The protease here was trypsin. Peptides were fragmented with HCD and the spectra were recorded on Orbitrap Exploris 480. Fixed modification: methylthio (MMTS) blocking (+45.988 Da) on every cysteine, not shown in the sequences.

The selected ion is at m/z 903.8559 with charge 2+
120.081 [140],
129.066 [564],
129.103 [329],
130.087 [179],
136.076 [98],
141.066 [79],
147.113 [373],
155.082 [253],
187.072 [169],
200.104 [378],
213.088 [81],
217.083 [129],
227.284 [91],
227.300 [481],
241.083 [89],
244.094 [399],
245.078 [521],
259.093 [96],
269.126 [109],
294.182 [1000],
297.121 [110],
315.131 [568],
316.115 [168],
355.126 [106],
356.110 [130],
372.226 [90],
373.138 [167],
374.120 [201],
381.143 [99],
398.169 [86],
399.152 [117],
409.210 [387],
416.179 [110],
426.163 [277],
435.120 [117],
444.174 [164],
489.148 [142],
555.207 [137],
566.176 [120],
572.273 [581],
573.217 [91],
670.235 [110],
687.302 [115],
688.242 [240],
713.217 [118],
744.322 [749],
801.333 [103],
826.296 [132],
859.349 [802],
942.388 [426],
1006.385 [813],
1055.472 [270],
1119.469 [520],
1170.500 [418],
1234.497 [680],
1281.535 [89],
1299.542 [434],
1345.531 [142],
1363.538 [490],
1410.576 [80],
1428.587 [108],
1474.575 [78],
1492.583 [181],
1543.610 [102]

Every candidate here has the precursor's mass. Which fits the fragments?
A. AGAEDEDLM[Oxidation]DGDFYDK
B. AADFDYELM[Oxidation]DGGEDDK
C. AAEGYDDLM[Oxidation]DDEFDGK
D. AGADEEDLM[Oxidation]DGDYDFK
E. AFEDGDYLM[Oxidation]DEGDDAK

Which one? D, AGADEEDLM[Oxidation]DGDYDFK. Matched b and y ions by option: 15 for A, 1 for B, 1 for C, 19 for D and 1 for E.

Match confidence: 99%
Marked peaks: 120.08 = immonium F, 129.07 = b2, 129.10 = y1-H2O, 130.09 = y1-NH3, 136.08 = immonium Y, 147.11 = y1, 187.07 = AD internal, 200.10 = b3, 217.08 = DE-CO internal, 241.08 = EE-H2O internal, 244.09 = GAD internal, 245.08 = DE internal, 259.09 = EE internal, 294.18 = y2, 297.12 = b4-H2O, 315.13 = b4, 316.12 = ADE internal, 356.11 = DEE-H2O internal, 373.14 = GADE internal, 374.12 = DEE internal, 409.21 = y3, 416.18 = a5, 426.16 = b5-H2O, 435.12 = M[Oxidation]DGD internal, 444.17 = b5, 489.15 = DEED internal, 555.21 = b6-H2O, 572.27 = y4, 573.22 = b6, 670.24 = b7-H2O, 687.30 = y5, 688.24 = b7, 744.32 = y6, 801.33 = b8, 859.35 = y7, 942.39 = y8-CH4SO, 1006.39 = y8, 1055.47 = y9-CH4SO, 1119.47 = y9, 1170.50 = y10-CH4SO, 1234.50 = y10, 1299.54 = y11-CH4SO, 1345.53 = y11-H2O, 1363.54 = y11, 1428.59 = y12-CH4SO, 1474.58 = y12-H2O, 1492.58 = y12, 1543.61 = y13-CH4SO